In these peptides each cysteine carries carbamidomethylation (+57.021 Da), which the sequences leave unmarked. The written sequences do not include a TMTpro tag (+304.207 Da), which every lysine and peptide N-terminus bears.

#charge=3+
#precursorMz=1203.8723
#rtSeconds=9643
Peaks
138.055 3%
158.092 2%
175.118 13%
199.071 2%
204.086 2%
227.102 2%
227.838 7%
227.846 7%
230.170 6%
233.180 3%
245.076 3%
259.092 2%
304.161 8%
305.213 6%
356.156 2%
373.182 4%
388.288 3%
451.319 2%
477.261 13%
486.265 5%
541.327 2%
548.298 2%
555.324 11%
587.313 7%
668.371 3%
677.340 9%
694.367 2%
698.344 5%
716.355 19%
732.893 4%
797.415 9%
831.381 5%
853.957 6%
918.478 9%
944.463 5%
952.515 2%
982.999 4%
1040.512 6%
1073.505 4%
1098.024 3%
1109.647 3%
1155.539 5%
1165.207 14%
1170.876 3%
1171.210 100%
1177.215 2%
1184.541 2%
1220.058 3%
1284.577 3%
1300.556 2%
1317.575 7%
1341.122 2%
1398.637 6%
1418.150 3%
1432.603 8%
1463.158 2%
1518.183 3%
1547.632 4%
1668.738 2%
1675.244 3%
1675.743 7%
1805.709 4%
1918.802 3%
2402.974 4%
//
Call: GDAEKPEEELEEDDDEELDETLS[Phospho]ER, 99%
Mass error: +1.1 ppm
Explained intensity: 80%
Cleavages seen: 20 of 24
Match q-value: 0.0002
From protein: Mitochondrial import receptor subunit TOM22 homolog (TOMM22, Q9NS69)
Organism: Homo sapiens
Precursor neutral mass: 3608.595 Da
Peak identities: 158.092 = y1-NH3, 175.118 = y1, 227.102 = int PE, 245.076 = int ED, 259.092 = int EE, 304.161 = y2, 305.213 = whole tag, 373.182 = y3-H3PO4, 477.261 = b2, 486.265 = y4-H3PO4, 548.298 = b3, 555.324 = b5++, 587.313 = y5-H3PO4, 668.371 = b7++, 677.340 = b4, 716.355 = y6-H3PO4, 732.893 = b8++, 797.415 = b9++, 831.381 = y7-H3PO4, 853.957 = b10++, 918.478 = b11++, 944.463 = y8-H3PO4, 982.999 = b12++, 1040.512 = b13++, 1073.505 = y9-H3PO4, 1098.024 = b14++, 1109.647 = b5, 1155.539 = b15++, 1171.210 = precursor-H3PO4+++, 1220.058 = b16++, 1284.577 = b17++, 1317.575 = y11-H3PO4, 1341.122 = b18++, 1398.637 = b19++, 1418.150 = y21-H3PO4++, 1432.603 = y12-H3PO4, 1463.158 = b20++, 1518.183 = y23-H3PO4++, 1547.632 = y13-H3PO4, 1805.709 = y15-H3PO4, 1918.802 = y16-H3PO4, 2402.974 = y20-H3PO4

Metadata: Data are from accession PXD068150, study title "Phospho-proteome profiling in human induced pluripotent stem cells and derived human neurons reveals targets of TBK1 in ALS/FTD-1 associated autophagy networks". Derived from Homo sapiens. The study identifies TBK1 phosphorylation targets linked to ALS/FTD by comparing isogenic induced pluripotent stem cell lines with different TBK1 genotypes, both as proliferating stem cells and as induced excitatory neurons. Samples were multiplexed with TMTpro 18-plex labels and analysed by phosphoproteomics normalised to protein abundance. Recorded for this sample: method: TMTpro 18-plex, Orbitrap HCD MS2. Peptides were generated by digestion with trypsin. Fragmentation: HCD.